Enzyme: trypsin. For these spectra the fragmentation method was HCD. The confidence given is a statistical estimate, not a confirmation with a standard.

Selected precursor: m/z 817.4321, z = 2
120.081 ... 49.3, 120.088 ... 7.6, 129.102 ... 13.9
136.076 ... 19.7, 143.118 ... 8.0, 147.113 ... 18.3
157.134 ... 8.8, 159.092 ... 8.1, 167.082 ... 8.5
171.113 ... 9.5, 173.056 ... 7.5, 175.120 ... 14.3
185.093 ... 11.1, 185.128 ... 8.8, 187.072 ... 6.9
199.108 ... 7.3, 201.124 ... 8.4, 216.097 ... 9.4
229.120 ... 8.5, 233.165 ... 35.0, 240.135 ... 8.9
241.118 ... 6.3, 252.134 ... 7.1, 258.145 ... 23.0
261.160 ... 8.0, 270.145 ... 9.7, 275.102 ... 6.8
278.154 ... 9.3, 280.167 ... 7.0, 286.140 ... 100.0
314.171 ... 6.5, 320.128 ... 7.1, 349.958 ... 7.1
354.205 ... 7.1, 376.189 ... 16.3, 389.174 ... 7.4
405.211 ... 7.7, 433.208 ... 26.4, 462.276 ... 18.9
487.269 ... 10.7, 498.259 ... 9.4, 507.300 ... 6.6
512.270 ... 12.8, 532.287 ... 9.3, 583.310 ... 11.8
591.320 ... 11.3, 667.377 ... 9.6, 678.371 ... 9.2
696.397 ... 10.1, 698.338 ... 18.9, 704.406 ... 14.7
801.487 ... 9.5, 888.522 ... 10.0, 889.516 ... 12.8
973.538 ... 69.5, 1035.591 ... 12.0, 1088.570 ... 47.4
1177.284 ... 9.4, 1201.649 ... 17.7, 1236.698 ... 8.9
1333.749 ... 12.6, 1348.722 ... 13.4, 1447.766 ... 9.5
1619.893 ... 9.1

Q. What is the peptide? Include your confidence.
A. DGIFIDPTALEALMK 0.99

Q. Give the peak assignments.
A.
y1	147.113
y2	278.154
y4	462.276
y5	591.320
y6	704.406
y9	973.538
y9++	487.269
y10	1088.570
y11	1201.649
y12	1348.722
b2	173.056
b3	286.140
b4	433.208
y1-H2O	129.102
a3	258.145
a4	405.211
int. GI-CO	143.118
int. AL-CO	157.134
int. GI	171.113
int. AL	185.128
int. PT	199.108
int. ID-CO	201.124
int. ID	229.120
int. IF-CO	233.165
int. PTA-H2O	252.134
int. IF	261.160
int. PTA	270.145
int. ALE	314.171
int. FID	376.189
int. PTALE	512.270
int. PTALEA	583.310
imm(F)	120.081

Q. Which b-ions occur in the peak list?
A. b2, b3 and b4.

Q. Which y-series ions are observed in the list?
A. y1, y2, y4, y5, y6, y9, y10, y11 and y12.

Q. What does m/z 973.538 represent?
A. The ion y9 gives the peak at m/z 973.538; it corresponds to the last 9 residues (PTALEALMK), charge 1+.